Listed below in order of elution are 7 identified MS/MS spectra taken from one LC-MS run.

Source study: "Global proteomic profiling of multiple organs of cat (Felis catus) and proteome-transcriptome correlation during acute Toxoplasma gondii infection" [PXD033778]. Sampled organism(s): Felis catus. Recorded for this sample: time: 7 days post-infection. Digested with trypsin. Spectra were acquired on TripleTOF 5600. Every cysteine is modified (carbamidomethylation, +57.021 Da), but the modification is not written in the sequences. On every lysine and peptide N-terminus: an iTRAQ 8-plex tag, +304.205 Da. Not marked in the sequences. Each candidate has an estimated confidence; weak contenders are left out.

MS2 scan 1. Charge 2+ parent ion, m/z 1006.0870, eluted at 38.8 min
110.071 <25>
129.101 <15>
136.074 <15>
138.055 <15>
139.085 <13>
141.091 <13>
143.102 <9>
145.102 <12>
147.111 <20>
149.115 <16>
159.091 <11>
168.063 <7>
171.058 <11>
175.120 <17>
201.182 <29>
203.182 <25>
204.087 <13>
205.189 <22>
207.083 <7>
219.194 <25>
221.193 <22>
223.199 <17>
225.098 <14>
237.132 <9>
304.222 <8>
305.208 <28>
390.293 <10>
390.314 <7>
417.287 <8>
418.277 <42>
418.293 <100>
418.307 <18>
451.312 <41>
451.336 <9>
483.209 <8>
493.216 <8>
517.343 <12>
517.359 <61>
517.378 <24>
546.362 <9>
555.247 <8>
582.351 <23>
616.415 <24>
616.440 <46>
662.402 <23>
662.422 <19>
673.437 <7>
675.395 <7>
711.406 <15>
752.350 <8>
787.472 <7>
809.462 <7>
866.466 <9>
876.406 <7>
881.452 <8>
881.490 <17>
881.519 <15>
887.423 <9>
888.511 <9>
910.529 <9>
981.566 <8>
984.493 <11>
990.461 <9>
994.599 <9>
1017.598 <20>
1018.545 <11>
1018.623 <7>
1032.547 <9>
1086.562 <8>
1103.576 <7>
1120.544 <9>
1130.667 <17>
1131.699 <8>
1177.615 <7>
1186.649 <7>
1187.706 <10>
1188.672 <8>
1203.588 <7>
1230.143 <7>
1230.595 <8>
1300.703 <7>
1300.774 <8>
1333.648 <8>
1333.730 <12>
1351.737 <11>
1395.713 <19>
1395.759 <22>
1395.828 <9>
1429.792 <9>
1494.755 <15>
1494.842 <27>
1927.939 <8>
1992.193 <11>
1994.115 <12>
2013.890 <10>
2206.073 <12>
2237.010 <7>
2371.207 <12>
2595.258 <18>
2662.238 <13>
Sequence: LVVGNTEIGIEMK
Certainty: 0.99
Modified residues: only the fixed ones
Calculated monoisotopic mass: 2010.1645 Da
Matched intensity: 28%
Protein match: Xanthine dehydrogenase/oxidase (XDH, Q9MYW6)
Precursor neutral mass: 2010.159 Da
Fragment assignments:
418.29 → b_1
451.31 → y_1
517.36 → b_2
582.35 → y_2
616.44 → b_3
711.41 → y_3
881.52 → y_5
994.60 → y_6
1017.60 → b_7
1130.67 → b_8
1187.71 → b_9
1300.77 → b_10
1395.76 → y_10
1429.79 → b_11
1494.84 → y_11

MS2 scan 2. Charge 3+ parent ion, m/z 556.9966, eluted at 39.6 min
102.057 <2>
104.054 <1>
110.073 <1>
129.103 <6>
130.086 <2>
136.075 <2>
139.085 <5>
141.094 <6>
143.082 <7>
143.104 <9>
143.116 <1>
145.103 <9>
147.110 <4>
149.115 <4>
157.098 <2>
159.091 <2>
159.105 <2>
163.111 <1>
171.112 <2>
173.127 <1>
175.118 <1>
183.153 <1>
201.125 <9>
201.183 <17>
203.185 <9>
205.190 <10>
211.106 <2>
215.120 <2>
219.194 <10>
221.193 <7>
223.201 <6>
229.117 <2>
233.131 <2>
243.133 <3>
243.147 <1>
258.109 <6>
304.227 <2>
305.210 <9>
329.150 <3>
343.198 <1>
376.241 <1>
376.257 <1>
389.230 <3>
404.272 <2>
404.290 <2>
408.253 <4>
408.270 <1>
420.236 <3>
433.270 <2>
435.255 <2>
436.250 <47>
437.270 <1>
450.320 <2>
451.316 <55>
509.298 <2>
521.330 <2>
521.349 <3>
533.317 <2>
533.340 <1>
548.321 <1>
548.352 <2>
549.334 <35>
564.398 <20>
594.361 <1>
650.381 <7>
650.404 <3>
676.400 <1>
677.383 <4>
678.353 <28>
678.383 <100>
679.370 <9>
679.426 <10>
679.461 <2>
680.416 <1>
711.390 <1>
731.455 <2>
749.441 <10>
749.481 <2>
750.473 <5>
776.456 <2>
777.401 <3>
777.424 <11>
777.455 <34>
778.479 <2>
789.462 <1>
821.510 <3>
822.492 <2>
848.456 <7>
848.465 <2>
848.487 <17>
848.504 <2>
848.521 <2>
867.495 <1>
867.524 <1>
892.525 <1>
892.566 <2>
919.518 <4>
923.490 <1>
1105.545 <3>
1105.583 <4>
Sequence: MLEVAAADIK
Certainty: 0.99
Modified residues: only the fixed ones
Calculated monoisotopic mass: 1667.9742 Da
Matched intensity: 59%
Protein match: Cytosolic non-specific dipeptidase (CNDP2, A0ABI7X4T6)
Precursor neutral mass: 1667.968 Da
Fragment assignments:
104.05 → imm M
143.08 → int. AA
143.12 → int. VA-CO
171.11 → int. VA
201.13 → int. EV-CO
211.11 → int. EV-H2O
229.12 → int. EV
243.13 → int. LE
258.11 → int. AAD
305.21 → cleaved tag
408.25 → a_1
436.25 → b_1
451.32 → y_1
521.35 → a_2
549.33 → b_2
564.40 → y_2
650.38 → a_3
678.38 → b_3
679.43 → y_3
750.47 → y_4
777.46 → b_4
821.51 → y_5
848.49 → b_5
892.53 → y_6
919.52 → b_6
1105.58 → b_8

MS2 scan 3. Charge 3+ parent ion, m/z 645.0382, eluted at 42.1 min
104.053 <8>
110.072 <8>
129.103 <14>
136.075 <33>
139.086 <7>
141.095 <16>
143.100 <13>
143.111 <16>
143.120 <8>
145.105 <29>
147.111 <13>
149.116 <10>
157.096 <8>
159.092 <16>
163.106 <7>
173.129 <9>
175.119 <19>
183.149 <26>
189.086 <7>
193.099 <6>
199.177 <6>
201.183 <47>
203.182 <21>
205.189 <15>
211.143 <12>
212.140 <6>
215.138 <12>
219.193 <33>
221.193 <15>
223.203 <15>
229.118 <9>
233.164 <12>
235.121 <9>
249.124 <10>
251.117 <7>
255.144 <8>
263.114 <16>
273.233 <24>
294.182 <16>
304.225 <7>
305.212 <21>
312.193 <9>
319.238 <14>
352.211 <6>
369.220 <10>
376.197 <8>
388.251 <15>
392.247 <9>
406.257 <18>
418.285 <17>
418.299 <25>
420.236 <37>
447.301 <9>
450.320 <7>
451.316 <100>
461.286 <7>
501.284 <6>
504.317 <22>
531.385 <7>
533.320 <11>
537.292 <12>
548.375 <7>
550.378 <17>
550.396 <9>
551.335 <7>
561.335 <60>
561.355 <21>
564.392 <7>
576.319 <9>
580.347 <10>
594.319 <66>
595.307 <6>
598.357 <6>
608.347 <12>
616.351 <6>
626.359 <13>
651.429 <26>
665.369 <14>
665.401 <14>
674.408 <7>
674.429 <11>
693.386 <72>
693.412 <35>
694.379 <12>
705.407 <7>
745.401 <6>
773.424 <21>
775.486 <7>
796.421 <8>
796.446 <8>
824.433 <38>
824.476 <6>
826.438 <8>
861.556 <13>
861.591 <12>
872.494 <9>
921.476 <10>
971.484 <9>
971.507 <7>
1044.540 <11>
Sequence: TMGVMFTPLTVK
Certainty: 0.99
Modified residues: only the fixed ones
Calculated monoisotopic mass: 1932.1038 Da
Matched intensity: 26%
Protein match: Eukaryotic translation initiation factor 3 subunit F (EIF3F, A0ABI7ZN40)
Precursor neutral mass: 1932.093 Da
Fragment assignments:
104.05 → imm M
305.21 → cleaved tag
406.26 → b_1
451.32 → y_1
537.29 → b_2
550.38 → y_2
576.32 → b_3-H2O
594.32 → b_3
651.43 → y_3
693.39 → b_4
824.43 → b_5
861.56 → y_5
971.51 → b_6

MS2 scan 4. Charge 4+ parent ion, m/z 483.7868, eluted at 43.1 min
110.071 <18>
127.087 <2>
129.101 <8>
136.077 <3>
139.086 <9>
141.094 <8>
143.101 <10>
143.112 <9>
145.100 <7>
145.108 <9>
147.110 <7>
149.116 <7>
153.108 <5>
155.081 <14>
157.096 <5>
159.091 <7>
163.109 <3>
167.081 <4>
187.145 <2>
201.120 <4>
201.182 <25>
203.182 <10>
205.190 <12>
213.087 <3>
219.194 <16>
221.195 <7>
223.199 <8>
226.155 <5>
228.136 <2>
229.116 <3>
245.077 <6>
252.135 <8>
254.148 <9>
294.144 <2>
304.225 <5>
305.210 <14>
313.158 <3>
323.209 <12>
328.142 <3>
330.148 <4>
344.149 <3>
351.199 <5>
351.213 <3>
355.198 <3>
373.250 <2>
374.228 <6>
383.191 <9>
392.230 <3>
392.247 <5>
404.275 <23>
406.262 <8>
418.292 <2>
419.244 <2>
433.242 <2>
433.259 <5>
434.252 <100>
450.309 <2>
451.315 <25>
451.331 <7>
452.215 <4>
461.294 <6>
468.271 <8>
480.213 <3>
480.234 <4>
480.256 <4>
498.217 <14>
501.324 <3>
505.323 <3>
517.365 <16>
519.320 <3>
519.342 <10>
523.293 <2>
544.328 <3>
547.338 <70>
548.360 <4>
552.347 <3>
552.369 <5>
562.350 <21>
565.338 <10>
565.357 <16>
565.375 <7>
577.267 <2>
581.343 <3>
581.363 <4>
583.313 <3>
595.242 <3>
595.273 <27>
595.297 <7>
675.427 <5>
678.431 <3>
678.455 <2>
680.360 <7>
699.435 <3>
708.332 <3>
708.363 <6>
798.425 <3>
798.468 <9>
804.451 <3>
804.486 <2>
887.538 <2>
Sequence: ELPPGVEDLLNK
Certainty: 0.99
Modified residues: only the fixed ones
Calculated monoisotopic mass: 1931.1189 Da
Matched intensity: 39%
Protein match: Major vault protein (MVP, A0ABI7ZBV4)
Precursor neutral mass: 1931.118 Da
Fragment assignments:
252.14 → int. PPG
254.15 → int. PGV
305.21 → cleaved tag
351.20 → int. PPGV
383.19 → int. PGVE
406.26 → a_1
434.25 → b_1
451.32 → y_1
498.22 → int. PGVED
519.34 → a_2
547.34 → b_2
565.36 → y_2
595.27 → int. PPGVED
678.46 → y_3
798.47 → b_5

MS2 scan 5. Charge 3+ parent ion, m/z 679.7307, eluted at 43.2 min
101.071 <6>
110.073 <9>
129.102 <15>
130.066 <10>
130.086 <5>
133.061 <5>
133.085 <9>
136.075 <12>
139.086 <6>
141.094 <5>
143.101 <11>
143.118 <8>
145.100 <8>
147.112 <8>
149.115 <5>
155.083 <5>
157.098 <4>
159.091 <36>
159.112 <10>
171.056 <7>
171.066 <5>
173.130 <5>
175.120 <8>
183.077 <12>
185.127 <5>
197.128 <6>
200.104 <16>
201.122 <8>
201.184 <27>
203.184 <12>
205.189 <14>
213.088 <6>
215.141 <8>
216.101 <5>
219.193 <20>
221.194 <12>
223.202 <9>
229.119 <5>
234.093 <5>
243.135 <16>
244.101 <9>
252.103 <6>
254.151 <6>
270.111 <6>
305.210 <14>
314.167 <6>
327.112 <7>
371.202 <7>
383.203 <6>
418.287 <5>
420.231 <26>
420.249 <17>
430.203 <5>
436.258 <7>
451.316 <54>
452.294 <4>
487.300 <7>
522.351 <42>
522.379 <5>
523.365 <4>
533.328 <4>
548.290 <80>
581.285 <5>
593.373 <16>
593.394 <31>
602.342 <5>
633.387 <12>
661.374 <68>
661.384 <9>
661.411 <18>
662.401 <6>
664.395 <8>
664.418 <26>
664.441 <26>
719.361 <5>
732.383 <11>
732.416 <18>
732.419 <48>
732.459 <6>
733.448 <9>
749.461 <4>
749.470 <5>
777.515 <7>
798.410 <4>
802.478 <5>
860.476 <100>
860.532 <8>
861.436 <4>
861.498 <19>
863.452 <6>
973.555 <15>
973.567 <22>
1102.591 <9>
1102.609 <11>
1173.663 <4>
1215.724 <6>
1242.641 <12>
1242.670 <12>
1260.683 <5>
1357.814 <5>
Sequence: DQIAQLEASLAAAK
Certainty: 0.99
Modified residues: only the fixed ones
Calculated monoisotopic mass: 2036.1727 Da
Matched intensity: 36%
Protein match: Lamin B1 (LMNB1, A0ABI7YMP2)
Precursor neutral mass: 2036.170 Da
Fragment assignments:
101.07 → imm Q
451.32 → y_1
522.35 → y_2
548.29 → b_2
593.39 → y_3
633.39 → a_3
661.38 → b_3
664.42 → y_4
732.42 → b_4
777.52 → y_5
860.48 → b_5
973.57 → b_6
1102.61 → b_7
1173.66 → b_8
1242.67 → b_9-H2O
1260.68 → b_9

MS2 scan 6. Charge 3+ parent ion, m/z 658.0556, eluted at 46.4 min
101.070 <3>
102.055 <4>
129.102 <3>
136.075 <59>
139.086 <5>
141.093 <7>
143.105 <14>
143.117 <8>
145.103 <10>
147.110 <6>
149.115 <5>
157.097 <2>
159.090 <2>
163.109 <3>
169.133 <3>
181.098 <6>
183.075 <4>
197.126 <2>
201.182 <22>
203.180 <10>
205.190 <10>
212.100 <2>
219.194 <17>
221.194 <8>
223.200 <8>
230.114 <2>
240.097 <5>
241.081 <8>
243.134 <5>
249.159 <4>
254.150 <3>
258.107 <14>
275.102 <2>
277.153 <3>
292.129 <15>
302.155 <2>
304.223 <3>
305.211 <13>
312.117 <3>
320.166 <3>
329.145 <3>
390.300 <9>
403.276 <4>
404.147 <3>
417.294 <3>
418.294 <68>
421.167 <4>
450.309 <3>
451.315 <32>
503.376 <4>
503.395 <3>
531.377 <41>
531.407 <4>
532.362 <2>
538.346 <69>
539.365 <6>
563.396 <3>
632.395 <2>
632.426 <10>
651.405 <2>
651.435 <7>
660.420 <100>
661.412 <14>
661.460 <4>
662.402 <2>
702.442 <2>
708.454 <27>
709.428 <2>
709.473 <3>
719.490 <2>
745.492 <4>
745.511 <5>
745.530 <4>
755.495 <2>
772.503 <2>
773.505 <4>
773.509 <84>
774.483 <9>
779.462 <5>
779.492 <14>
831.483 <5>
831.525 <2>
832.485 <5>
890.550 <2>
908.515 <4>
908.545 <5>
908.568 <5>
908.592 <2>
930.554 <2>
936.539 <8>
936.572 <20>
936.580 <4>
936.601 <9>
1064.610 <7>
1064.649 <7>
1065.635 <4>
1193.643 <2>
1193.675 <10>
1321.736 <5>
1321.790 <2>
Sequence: LIELYQEAGISK
Certainty: 0.99
Modified residues: only the fixed ones
Calculated monoisotopic mass: 1971.1502 Da
Matched intensity: 65%
Protein match: Transaldolase (TALDO1, A0ABI7W701)
Precursor neutral mass: 1971.145 Da
Fragment assignments:
101.07 → imm Q
102.06 → imm E
136.08 → imm Y
230.11 → int. QE-CO
240.10 → int. QE-H2O
243.13 → int. IE
249.16 → int. LY-CO
258.11 → int. QE
277.15 → int. LY
292.13 → int. YQ
305.21 → cleaved tag
329.15 → int. QEA
390.30 → a_1
418.29 → b_1
451.32 → y_1
503.40 → a_2
531.38 → b_2
538.35 → y_2
632.43 → a_3
651.44 → y_3
660.42 → b_3
708.45 → y_4
745.51 → a_4
755.50 → b_4-H2O
773.51 → b_4
779.49 → y_5
908.55 → y_6
936.57 → b_5
1064.65 → b_6
1193.68 → b_7
1321.74 → b_9

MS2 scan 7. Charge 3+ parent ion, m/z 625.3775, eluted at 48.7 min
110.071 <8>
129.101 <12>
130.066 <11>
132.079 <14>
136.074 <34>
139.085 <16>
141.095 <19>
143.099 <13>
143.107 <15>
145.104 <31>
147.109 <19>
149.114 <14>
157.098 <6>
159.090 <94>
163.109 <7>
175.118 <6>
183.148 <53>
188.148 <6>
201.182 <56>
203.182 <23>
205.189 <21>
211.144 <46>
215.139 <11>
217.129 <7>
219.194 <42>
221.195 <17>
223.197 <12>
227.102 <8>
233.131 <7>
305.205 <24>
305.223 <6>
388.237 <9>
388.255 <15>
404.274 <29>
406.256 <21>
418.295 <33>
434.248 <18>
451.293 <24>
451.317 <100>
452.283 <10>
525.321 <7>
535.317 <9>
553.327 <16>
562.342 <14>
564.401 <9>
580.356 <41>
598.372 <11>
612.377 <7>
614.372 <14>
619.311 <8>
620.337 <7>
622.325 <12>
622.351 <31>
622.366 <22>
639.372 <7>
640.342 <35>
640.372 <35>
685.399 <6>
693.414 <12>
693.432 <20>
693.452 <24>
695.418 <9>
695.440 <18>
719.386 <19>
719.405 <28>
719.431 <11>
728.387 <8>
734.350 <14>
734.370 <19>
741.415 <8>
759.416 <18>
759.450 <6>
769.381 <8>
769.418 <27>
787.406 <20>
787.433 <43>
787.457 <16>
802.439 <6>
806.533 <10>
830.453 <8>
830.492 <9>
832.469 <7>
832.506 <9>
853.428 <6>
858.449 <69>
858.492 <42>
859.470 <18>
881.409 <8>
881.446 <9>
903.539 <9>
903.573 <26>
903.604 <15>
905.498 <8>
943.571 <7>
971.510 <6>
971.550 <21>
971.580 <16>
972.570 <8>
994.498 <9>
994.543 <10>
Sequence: TFSFAIPLIEK
Certainty: 0.99
Modified residues: only the fixed ones
Calculated monoisotopic mass: 1873.1174 Da
Matched intensity: 26%
Protein match: RNA helicase (DDX21, A0ABI7Y3M1)
Precursor neutral mass: 1873.111 Da
Fragment assignments:
406.26 → b_1
451.32 → y_1
535.32 → b_2-H2O
553.33 → b_2
562.34 → y_2-H2O
580.36 → y_2
612.38 → a_3
622.35 → b_3-H2O
640.37 → b_3
693.45 → y_3
769.42 → b_4-H2O
787.43 → b_4
806.53 → y_4
858.45 → b_5
903.57 → y_5
971.55 → b_6